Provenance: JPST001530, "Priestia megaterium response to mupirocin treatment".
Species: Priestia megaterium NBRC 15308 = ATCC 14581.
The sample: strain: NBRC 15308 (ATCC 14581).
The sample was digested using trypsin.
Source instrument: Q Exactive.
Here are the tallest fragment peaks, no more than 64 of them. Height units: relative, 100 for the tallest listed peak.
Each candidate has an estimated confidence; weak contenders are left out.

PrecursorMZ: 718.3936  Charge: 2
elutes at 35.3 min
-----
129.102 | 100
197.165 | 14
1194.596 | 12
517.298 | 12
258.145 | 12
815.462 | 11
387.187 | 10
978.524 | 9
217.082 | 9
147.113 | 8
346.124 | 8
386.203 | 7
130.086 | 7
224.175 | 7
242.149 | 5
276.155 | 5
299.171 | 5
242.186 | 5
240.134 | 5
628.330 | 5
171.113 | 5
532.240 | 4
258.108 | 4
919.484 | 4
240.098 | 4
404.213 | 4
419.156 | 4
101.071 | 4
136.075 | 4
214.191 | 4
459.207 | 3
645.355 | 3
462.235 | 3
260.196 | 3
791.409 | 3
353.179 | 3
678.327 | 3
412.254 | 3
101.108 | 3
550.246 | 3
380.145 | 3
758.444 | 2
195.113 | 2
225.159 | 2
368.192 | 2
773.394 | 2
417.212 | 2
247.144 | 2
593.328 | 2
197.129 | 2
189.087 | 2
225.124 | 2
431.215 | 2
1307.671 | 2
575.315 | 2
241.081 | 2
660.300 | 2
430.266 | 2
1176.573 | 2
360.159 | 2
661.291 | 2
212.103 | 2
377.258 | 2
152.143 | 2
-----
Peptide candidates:
1. KISEYGLQLQEK (possible)
2. KLSEYGLQLQEK (possible)
Mass alone cannot separate the I and L versions.
Identified fragments, taking the likeliest candidate: imm Q (101.07) | a1 (101.11) | y1-H2O (129.10) | y1-NH3 (130.09) | imm Y (136.08) | y1 (147.11) | a2 (214.19) | b2-H2O (224.18) | b2-NH3 (225.16) | b2 (242.19) | y2-H2O (258.15) | y2 (276.16) | internal-GLQ (299.17) | internal-SEY (380.15) | y3-H2O (386.20) | y3-NH3 (387.19) | y3 (404.21) | internal-GLQL (412.25) | internal-YGLQ (462.24) | y4 (517.30) | y5-NH3 (628.33) | y5 (645.36) | y6 (758.44) | y7 (815.46) | b8 (919.48) | y8 (978.52) | y10 (1194.60) | y11 (1307.67)